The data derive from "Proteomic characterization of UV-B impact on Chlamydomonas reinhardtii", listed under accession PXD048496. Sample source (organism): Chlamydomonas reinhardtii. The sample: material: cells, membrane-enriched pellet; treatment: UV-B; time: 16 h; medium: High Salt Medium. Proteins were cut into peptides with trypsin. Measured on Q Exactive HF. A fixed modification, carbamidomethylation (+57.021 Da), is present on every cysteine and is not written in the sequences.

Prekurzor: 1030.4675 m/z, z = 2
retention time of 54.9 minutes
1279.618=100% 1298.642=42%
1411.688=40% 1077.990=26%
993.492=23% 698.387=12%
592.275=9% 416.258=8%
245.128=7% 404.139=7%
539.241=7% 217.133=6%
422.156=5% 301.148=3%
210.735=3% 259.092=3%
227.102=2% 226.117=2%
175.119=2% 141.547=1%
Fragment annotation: y1 +R 175.119; y3 +LQ 416.258; y8 993.492; y11 +GQT 1279.618; b3 +EYE 422.156; b3-H2O 404.139; int(EE) 259.092; int(QTA) 301.148
Candidate: EYEEVMGQTADLYDLQR 90%
Modifications: none
Monoisotopic mass: 2058.9204 Da
Intensity explained: 49%
Cleavages seen: 5 of 16
Precursor neutral mass: 2058.920 Da
Residues the ladder does not order: E1-E3, E4-M6, G7-T9, A10-D14, L15-Q16